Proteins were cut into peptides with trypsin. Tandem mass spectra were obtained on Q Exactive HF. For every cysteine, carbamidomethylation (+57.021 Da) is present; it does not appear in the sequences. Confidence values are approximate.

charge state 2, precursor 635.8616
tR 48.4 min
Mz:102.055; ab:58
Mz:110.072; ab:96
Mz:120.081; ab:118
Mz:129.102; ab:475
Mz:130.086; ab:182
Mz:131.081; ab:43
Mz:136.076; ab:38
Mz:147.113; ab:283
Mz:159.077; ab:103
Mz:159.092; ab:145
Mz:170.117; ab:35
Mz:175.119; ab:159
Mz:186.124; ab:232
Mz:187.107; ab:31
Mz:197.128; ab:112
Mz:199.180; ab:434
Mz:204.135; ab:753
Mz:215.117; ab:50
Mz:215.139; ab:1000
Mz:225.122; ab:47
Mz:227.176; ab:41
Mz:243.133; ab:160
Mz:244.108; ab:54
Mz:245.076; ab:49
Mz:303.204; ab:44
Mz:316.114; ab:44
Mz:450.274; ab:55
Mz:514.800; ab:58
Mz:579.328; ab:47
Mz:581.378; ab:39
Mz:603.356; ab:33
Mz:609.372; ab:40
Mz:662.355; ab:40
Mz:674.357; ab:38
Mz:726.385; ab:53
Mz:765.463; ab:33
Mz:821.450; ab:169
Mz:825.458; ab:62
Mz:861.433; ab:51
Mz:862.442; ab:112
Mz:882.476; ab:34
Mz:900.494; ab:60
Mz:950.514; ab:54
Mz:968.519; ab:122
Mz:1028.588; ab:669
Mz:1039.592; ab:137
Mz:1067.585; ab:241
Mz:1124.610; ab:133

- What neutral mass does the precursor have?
  From (m/z − 1.00728) × 2 we get 1269.709 Da.

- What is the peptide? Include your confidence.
  ELPIRPDFVGK (confidence 99%)

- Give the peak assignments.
  a_1 at 102.055 | immonium F at 120.081 | y_1-H2O at 129.102 | y_1-NH3 at 130.086 | y_1 at 147.113 | y_2-H2O at 186.124 | y_2-NH3 at 187.107 | y_2 at 204.135 | a_2 at 215.139 | b_2-H2O at 225.122 | b_2 at 243.133 | y_3 at 303.204 | y_4 at 450.274 | y_9^2 at 514.800 | int. PIRPD at 579.328 | a_5 at 581.378 | b_5 at 609.372 | y_6 at 662.355 | b_7 at 821.450 | b_8-H2O at 950.514 | b_8 at 968.519 | y_9 at 1028.588 | a_9 at 1039.592 | b_9 at 1067.585 | b_10 at 1124.610